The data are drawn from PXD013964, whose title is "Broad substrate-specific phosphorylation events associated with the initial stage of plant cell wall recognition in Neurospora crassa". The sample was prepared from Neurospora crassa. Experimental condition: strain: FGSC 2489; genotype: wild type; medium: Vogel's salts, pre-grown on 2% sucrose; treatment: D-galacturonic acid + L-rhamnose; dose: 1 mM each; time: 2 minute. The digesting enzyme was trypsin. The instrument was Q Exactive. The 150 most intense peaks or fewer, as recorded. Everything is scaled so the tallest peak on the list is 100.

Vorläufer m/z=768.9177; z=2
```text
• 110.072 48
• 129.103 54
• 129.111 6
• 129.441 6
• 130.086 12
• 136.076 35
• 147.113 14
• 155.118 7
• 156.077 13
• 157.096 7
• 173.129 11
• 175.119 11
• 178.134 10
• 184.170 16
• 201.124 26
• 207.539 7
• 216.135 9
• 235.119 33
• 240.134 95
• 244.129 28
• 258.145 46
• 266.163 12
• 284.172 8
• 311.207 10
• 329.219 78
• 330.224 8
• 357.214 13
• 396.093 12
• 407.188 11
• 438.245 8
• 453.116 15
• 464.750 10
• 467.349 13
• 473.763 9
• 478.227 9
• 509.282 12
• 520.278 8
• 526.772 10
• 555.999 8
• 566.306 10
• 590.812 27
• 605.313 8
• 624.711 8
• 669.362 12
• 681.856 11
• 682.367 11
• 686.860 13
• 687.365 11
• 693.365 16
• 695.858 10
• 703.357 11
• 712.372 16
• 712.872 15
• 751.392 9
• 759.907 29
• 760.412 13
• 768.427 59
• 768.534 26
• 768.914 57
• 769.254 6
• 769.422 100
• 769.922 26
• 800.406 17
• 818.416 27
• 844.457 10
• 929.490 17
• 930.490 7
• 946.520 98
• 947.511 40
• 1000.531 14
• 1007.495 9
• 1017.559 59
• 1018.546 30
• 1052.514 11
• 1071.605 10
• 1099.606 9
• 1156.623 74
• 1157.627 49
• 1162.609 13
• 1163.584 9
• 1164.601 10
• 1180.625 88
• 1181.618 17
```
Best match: LSGVYAPRPSAGPHK, probability 99%
PTMs: none
Chemical formula: C69H109N21O19
Monoisotopic mass: 1535.8209 Da
Share of listed intensity explained: 73%
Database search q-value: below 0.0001
From protein: 40S ribosomal protein S4 (NCU02181, Q7SE03)
Species: Neurospora crassa
Precursor neutral mass: 1535.821 Da
Residues the ladder does not order: P7-R8, P9-S10
Annotated peaks: p(2+) iso1 = 769.422 | y_9 = 946.520 | b_3-H2O = 240.134 | y_11 = 1180.625 | a_4 = 329.219 | b_12 = 1156.623 | y_10 = 1017.559 | p(2+) = 768.914 | y_1-H2O = 129.103 | b_12 iso1 = 1157.627 | Imm-H = 110.072 | b_3 = 258.145 | Imm-Y = 136.076 | int PH = 235.119 | p-H2O(2+) = 759.907 | int SGV = 244.129 | y_11(2+) = 590.812 | b_2 = 201.124 | p(2+) iso2 = 769.922 | y_9-NH3 = 929.490 | y_11 iso1 = 1181.618 | y_14(2+) = 712.372 | y_7 = 693.365 | y_14(2+) iso1 = 712.872 | y_1 = 147.113 | y_10-NH3 = 1000.531 | b_4 = 357.214 | b_14-H2O(2+) = 686.860 | y_11-H2O = 1162.609 | p-H2O(2+) iso1 = 760.412 | y_5 = 509.282 | y_1-NH3 = 130.086 | y_2-H2O = 266.163 | b_14-H2O(2+) iso1 = 687.365 | a_2 = 173.129 | int PRPSAG = 566.306 | b_8 = 844.457 | b_14(2+) = 695.858 | y_9(2+) = 473.763 | b_11 = 1099.606 | y_11-NH3 = 1163.584 | y_2 = 284.172 | a_4 iso1 = 330.224 | y_4 = 438.245 | b_5 = 520.278 | y_9-NH3 iso1 = 930.490 | int GV = 157.096